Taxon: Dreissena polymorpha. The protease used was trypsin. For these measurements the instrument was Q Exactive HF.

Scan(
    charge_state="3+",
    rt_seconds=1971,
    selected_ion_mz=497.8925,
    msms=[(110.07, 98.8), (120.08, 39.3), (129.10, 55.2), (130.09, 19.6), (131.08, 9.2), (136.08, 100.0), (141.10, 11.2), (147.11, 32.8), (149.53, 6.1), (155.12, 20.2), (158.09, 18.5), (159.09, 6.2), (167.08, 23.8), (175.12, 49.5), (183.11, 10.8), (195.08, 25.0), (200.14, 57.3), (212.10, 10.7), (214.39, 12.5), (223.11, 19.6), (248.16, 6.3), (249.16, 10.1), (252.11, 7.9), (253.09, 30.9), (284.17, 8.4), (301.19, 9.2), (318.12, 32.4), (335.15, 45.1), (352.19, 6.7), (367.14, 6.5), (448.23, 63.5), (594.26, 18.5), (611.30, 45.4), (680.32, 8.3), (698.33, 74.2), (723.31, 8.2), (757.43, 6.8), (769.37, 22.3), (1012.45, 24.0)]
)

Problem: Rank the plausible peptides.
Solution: NIDHNEASYIC[Carbamidomethyl]R
Posterior probability: 99%
Competing matches: none close

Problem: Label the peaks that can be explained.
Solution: 110.07 (imm H), 136.08 (imm Y), 158.09 (y1-NH3), 175.12 (y1), 200.14 (a2), 252.11 (int(HN)), 253.09 (int(DH)), 318.12 (y2-NH3), 335.15 (y2), 367.14 (int(DHN)), 448.23 (y3), 594.26 (b5), 611.30 (y4), 680.32 (y5-H2O), 698.33 (y5), 723.31 (b6), 769.37 (y6), 1012.45 (y8)

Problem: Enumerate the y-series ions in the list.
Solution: y1, y2, y3, y4, y5, y6 and y8.